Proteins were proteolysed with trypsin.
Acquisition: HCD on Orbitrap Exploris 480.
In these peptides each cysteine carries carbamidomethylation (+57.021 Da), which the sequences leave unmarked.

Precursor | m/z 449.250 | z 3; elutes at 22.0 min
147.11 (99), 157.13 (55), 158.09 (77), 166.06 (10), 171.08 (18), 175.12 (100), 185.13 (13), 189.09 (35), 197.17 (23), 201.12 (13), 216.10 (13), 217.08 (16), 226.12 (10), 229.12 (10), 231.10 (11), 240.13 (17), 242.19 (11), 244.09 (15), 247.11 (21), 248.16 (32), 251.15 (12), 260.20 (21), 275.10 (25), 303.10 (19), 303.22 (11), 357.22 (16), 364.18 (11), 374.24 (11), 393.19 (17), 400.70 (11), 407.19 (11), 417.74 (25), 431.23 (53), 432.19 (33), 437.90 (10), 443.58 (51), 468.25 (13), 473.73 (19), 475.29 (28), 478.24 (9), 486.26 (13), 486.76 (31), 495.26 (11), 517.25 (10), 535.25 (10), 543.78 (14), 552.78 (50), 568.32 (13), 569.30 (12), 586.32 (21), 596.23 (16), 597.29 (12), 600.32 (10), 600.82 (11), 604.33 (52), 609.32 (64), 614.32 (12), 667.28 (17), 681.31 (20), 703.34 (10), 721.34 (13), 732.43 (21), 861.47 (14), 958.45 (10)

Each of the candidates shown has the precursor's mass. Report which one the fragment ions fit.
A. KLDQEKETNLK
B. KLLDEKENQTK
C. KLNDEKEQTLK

The answer is A. The b and y ions that match come to 15 for A, 6 for B and 7 for C.

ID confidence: secure
Assignments:
147.11,y(1)
201.12,internal-LD-CO
216.10,internal-TN
229.12,internal-LD
242.19,b(2)
244.09,internal-DQ
260.20,y(2)
357.22,b(3)
374.24,y(3)
443.58,precursor-NH3 3+
468.25,b(4)-NH3
475.29,y(4)
478.24,b(8)-NH3 2+
486.76,b(8) 2+
543.78,b(9) 2+
552.78,y(9) 2+
586.32,y(5)-H2O
597.29,b(5)-NH3
600.32,b(10) 2+
600.82,y(10)-NH3 2+
604.33,y(5)
609.32,y(10) 2+
614.32,b(5)
732.43,y(6)
861.47,y(7)